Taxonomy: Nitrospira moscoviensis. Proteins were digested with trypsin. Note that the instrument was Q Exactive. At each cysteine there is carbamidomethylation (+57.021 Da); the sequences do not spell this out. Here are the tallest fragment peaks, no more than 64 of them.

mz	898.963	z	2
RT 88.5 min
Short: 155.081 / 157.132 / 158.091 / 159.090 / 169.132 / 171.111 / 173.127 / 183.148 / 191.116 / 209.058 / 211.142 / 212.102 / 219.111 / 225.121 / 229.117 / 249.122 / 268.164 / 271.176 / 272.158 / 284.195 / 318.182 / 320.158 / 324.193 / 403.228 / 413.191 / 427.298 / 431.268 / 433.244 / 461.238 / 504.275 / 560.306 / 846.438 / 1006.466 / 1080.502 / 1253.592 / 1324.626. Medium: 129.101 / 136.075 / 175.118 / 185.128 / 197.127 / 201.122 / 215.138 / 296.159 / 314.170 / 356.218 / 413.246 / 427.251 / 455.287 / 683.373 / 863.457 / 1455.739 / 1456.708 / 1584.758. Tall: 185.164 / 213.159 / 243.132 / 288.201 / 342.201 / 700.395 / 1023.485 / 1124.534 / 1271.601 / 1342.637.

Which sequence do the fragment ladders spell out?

The precursor, m/z 898.963 with charge state 2+, has neutral mass 1795.911 Da.

Start at 19.018 (water plus a proton) and follow the y series from the C-terminus:
y1 175.118: +156.100 = R
y2 288.201: +113.083 = L/I
y3 403.228: +115.027 = D
y4 504.275: +101.047 = T
y6 700.395: +196.120 = a gap that fits P + V (order open)
y7 863.457: +163.062 = Y
y8 1023.485: +160.028 = C(+57.02)
y9 1124.534: +101.049 = T
y10 1271.601: +147.067 = F
y11 1342.637: +71.036 = A
y13 1584.758: +242.121 = a gap that fits E + L/I, or K + N, or N + Q (order open)
Intact peptide (MH+) less the final y ion: 212.16 = a gap that fits L/I + V (order open)

Reading the b ions from the N-terminus, with a proton (1.007) as the start:
b2 213.159: +212.152 = a gap that fits L/I + V (order open)
b3 342.201: +129.042 = E
b4 455.287: +113.086 = L/I

From these steps alone: [gap 212.152]ELAFTCY[gap 196.120]TDLR. L = Leu or Ile.

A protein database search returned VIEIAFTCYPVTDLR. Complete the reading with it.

212.152: VI, 212.152 by calculation
196.120: PV, 196.121 by calculation
Peptide mass: 1795.918 Da (calculated).

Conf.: near certain, 99%
Peak annotations:
- Imm-Y, 136.075
- int(IA-CO), 157.132
- y(1)-NH3, 158.091
- int(PV-CO), 169.132
- int(VT-CO), 173.127
- y(1), 175.118
- int(IA), 185.128
- a(2), 185.164
- int(AF-CO), 191.116
- int(PV), 197.127
- int(VT), 201.122
- b(2), 213.159
- int(IE-CO), 215.138
- int(AF), 219.111
- int(IE-H2O), 225.121
- int(DL), 229.117
- int(IE), 243.132
- int(FT), 249.122
- y(2)-NH3, 271.176
- y(2), 288.201
- int(EIA-H2O), 296.159
- int(EIA), 314.170
- int(AFT), 320.158
- b(3)-H2O, 324.193
- b(3), 342.201
- int(IEI), 356.218
- y(3), 403.228
- int(IEIA), 427.251
- int(IAFT), 433.244
- b(4), 455.287
- int(EIAF), 461.238
- y(4), 504.275
- y(6)-NH3, 683.373
- y(6), 700.395
- y(7)-NH3, 846.438
- y(7), 863.457
- y(8)-NH3, 1006.466
- y(8), 1023.485
- y(9), 1124.534
- y(10)-H2O, 1253.592
- y(10), 1271.601
- y(11)-H2O, 1324.626
- y(11), 1342.637
- y(13), 1584.758